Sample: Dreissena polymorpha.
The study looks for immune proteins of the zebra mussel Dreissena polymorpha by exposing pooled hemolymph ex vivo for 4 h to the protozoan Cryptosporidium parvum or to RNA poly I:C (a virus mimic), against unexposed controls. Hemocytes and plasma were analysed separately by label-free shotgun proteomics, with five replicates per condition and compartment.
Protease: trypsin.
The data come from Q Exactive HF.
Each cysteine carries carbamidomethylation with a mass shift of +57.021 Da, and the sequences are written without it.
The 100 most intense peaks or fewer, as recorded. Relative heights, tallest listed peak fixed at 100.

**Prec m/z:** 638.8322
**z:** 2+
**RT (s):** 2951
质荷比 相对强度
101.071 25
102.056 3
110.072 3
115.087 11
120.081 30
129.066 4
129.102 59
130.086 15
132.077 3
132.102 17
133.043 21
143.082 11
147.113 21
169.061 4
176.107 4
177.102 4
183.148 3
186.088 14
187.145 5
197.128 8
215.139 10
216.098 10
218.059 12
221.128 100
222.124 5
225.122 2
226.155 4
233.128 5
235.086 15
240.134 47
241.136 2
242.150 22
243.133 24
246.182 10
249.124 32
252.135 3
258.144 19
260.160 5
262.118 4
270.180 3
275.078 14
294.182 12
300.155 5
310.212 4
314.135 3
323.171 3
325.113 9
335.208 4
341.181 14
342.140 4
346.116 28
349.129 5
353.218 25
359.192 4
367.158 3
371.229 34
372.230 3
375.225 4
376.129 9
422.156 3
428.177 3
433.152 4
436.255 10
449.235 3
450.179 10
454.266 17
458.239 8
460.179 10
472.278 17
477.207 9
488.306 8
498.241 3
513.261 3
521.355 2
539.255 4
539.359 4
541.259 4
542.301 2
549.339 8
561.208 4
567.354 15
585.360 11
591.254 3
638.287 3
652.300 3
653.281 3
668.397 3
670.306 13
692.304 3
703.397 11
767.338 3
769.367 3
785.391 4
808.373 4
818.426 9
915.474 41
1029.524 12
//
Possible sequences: {"EKITITNCGQL": "99%"}
Mods: only the fixed ones | Molecular formula: C53H93N15O19S | Mass error: +0.4 ppm | Cleavages seen: 8 of 10 | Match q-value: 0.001 | Observed mass: 1275.650 Da
Fragment annotation:
101.071 Imm-Q
102.056 a1
132.102 y1
133.043 Imm-C(cam)
240.134 b2-18
241.136 b2-18 iso1
242.150 y2-18
243.133 y2-17
258.144 b2
260.160 y2
300.155 y3-17
346.116 int(CGQ)
353.218 b3-18
371.229 b3
372.230 b3 iso1
376.129 int(TNC)
433.152 int(TNCG)
454.266 b4-18
460.179 y4-17
472.278 b4
477.207 y4
567.354 b5-18
585.360 b5
591.254 y5
668.397 b6-18
692.304 y6
Probable second peptide in the scan: TFNPDTNLEVK (2+, m/z 639.32): y1 147.113, y2 246.182, b2 249.124, y3 375.225, y4 488.306, y6 703.397, y7 818.426, y8 915.474, y9 1029.524